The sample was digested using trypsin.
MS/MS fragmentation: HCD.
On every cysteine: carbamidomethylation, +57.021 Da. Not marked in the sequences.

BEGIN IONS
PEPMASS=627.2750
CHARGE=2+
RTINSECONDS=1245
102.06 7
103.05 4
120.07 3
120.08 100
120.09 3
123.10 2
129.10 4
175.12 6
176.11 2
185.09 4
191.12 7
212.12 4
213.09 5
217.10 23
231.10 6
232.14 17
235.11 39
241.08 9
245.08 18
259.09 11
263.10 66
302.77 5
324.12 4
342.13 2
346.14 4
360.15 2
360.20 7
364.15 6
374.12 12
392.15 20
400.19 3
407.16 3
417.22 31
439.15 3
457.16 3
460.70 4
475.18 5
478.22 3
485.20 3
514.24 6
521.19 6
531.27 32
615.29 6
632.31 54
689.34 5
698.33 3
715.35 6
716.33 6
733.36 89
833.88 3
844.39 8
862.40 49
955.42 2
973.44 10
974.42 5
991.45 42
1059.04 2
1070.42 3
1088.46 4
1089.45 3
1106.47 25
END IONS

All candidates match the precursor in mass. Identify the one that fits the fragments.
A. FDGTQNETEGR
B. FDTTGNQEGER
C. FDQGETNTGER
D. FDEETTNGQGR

D = FDEETTNGQGR. b and y ions matched to peaks: 5 for A, 5 for B, 4 for C and 13 for D.

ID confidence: 0.99
Marked peaks: 102.06 immonium E | 120.08 immonium F | 175.12 y1+ | 213.09 internal ET-H2O | 231.10 internal ET | 232.14 y2+ | 235.11 a2+ | 241.08 internal EE-H2O | 245.08 internal DE | 259.09 internal EE | 263.10 b2+ | 360.20 y3+ | 364.15 a3+ | 374.12 internal DEE | 392.15 b3+ | 400.19 y4-NH3+ | 417.22 y4+ | 514.24 y5-NH3+ | 521.19 b4+ | 531.27 y5+ | 615.29 y6-NH3+ | 632.31 y6+ | 715.35 y7-H2O+ | 716.33 y7-NH3+ | 733.36 y7+ | 844.39 y8-H2O+ | 862.40 y8+ | 973.44 y9-H2O+ | 974.42 y9-NH3+ | 991.45 y9+ | 1088.46 y10-H2O+ | 1089.45 y10-NH3+ | 1106.47 y10+